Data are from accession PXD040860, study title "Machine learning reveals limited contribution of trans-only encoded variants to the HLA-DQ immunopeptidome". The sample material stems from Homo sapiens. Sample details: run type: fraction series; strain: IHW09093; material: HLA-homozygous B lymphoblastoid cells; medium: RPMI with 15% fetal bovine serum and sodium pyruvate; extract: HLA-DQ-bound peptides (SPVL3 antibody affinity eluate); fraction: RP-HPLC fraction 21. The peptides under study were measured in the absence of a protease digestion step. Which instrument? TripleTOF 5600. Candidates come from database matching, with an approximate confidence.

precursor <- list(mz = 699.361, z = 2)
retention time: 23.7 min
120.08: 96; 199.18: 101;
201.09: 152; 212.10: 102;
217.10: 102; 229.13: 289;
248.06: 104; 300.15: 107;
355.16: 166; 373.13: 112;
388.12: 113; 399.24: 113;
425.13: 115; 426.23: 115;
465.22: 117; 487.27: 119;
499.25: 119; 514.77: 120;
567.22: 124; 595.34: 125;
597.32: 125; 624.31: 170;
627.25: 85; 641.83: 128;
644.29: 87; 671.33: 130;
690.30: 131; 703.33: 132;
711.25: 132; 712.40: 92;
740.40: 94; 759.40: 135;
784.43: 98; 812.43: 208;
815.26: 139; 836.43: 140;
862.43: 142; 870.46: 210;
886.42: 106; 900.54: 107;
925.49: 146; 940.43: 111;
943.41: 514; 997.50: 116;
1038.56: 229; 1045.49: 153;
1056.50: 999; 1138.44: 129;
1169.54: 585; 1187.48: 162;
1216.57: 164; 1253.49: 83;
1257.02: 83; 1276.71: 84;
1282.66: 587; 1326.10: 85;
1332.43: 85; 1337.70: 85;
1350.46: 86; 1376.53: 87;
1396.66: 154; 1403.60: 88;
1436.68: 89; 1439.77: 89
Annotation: b10 at 1056.50, b12 at 1282.66, b11 at 1169.54, b9 at 943.41, y10-H2O at 1038.56, b12++ at 641.83, int. PKSGE at 499.25, y7 at 784.43
Leading candidate: DEPKSGEEALIIP [0.90]
Formula: C61H100N14O23; Theoretical neutral mass: 1396.7086 Da; Explained intensity: 32%; Bonds covered: 5 of 12; Source protein: Integral membrane protein 2B (ITM2B, Q9Y287); Precursor neutral mass: 1396.707 Da